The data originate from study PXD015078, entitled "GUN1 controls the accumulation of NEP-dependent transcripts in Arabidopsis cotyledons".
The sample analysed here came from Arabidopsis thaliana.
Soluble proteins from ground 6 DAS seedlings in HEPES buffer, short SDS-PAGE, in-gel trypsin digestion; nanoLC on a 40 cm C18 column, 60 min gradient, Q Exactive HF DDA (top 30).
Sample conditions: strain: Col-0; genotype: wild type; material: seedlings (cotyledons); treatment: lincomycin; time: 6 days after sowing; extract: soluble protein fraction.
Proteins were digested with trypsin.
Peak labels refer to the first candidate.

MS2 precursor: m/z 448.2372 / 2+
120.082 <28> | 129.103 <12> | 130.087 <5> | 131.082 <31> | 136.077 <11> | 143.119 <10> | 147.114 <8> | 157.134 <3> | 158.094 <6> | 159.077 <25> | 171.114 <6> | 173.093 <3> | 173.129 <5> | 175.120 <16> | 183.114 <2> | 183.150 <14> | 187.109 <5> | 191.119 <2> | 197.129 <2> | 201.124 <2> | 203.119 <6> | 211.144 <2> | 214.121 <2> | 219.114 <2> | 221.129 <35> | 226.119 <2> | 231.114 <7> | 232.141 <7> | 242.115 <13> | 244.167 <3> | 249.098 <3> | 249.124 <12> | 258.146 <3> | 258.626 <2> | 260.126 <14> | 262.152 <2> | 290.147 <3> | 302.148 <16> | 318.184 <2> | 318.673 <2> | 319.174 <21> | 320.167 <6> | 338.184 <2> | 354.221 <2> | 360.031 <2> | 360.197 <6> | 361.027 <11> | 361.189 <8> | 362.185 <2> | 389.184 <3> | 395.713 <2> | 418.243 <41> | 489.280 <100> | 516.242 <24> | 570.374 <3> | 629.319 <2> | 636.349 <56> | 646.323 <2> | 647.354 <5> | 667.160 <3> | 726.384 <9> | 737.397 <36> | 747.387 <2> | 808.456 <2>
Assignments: 175.120: y1, 232.141: y2, 319.174: y3, 418.243: y4, 489.280: y5, 636.349: y6, 737.397: y7, 159.077: b2, 260.126: b3, 158.094: y1-NH3, 302.148: y3-NH3, 360.197: y7-H2O 2+, 395.713: y8-H2O 2+, 242.115: b3-H2O, 389.184: b4-H2O, 646.323: b7-H2O, 131.082: a2, 143.119: internal-AV-CO, 171.114: internal-AV, 173.093: internal-AT, 187.109: internal-VS, 191.119: internal-FA-CO, 219.114: internal-FA, 221.129: internal-TF-CO, 231.114: internal-TF-H2O, 249.124: internal-TF, 258.146: internal-AVS, 318.184: internal-FAV, 120.082: imm. F
Proposed peptides:
1. SATFAVSGR (very high)
Monoisotopic mass: 894.4559 Da | Mass error: +4.4 ppm